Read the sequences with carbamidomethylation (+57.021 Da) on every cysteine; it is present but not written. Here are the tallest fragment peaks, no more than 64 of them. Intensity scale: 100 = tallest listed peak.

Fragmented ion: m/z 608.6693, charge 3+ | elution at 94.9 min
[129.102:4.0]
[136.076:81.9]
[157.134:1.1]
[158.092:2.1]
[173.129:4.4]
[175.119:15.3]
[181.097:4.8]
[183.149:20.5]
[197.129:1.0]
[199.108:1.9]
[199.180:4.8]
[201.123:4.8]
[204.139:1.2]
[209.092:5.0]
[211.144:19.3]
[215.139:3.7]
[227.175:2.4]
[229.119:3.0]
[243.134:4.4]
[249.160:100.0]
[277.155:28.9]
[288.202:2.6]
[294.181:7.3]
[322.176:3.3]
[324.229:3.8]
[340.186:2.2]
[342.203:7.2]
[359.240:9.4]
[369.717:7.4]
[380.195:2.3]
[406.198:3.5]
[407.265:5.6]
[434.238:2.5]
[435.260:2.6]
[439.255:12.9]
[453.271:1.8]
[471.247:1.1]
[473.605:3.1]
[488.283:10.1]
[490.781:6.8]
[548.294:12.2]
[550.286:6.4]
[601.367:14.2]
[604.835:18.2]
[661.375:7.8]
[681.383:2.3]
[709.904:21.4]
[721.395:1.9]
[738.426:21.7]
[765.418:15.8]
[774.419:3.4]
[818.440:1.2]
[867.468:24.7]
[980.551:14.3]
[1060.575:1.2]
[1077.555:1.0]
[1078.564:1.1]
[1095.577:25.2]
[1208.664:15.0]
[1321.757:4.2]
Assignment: YIEPLLDIEHLEAIR
Probability correct: 99%
Alternative assignments: none in contention
PTMs: none | Mass error: +1.7 ppm | Intensity explained: 92% | Cleavages seen: 13 of 14 | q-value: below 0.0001 | Source protein: Radical SAM core domain-containing protein (MXAN_6263, Q1CYY1) | Location: 217-231 | Protein's organism: Myxococcus xanthus | Order taken from the database: Y1-I2
Explained peaks: y1 at 175.119, y2 at 288.202, y3 at 359.240, y4 at 488.283, y5 at 601.367, y6 at 738.426, y6^2+ at 369.717, y7 at 867.468, y7^2+ at 434.238, y8 at 980.551, y8^2+ at 490.781, y9 at 1095.577, y9^2+ at 548.294, y10 at 1208.664, y10^2+ at 604.835, y11 at 1321.757, y11^2+ at 661.375, y12^2+ at 709.904, y12^3+ at 473.605, y13^2+ at 774.419, b2 at 277.155, b3 at 406.198, y1-17 at 158.092, y6-17 at 721.395, y13-18^2+ at 765.418, a2 at 249.160, internal-PL-28 at 183.149, internal-LL-28 at 199.180, internal-LD-28 at 201.123, internal-PL at 211.144, internal-IE-28 at 215.139, internal-LL at 227.175, internal-LD at 229.119, internal-IE at 243.134, internal-IEP-18 at 322.176, internal-PLL at 324.229, internal-IEP at 340.186, internal-LLD at 342.203, internal-IEH at 380.195, internal-PLLD at 439.255, internal-IEPL at 453.271, internal-LDIE at 471.247, internal-PLLDIE at 681.383, imm(Y) at 136.076

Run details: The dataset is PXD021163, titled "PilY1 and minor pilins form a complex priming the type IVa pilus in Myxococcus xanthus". Species of origin: Myxococcus xanthus DK 1622. Conditions of this sample: strain: DK1622 derivative. Peptides were generated by digestion with trypsin. Instrument: Q Exactive.